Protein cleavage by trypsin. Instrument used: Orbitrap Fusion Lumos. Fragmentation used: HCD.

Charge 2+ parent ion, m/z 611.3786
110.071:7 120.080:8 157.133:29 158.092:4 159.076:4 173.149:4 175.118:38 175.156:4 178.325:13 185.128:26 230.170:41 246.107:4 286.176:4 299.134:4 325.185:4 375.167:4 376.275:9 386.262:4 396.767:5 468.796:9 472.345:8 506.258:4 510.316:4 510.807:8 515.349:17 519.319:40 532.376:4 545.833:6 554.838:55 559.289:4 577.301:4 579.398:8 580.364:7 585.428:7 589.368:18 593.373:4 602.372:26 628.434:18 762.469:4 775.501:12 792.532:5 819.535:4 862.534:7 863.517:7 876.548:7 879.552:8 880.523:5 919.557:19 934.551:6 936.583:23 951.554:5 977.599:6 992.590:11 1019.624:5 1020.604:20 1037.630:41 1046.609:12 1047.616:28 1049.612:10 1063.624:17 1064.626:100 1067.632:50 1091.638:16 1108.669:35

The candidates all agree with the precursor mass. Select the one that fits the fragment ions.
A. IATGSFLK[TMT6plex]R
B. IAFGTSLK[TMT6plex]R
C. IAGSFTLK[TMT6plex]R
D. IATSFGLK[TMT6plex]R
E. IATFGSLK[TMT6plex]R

The answer is A, IATGSFLK[TMT6plex]R.

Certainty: 0.99
Ion assignments: imm F (120.080); a2+ (157.133); y1-NH3+ (158.092); int. TG (159.076); y1+ (175.118); b2+ (185.128); intact tag (230.170); int. TGS (246.107); b3+ (286.176); b4-H2O+ (325.185); y4++ (396.767); y6++ (468.796); y7-H2O++ (510.316); y7-NH3++ (510.807); y2-NH3+ (515.349); y7++ (519.319); y2+ (532.376); y8-H2O++ (545.833); y8++ (554.838); b6-H2O+ (559.289); b6+ (577.301); prec-H2O++ (602.372); y3-NH3+ (628.434); y4-NH3+ (775.501); y4+ (792.532); y5-NH3+ (862.534); y5+ (879.552); y6-NH3+ (919.557); y6+ (936.583); y7-H2O+ (1019.624); y7-NH3+ (1020.604); y7+ (1037.630); y8-NH3+ (1091.638); y8+ (1108.669)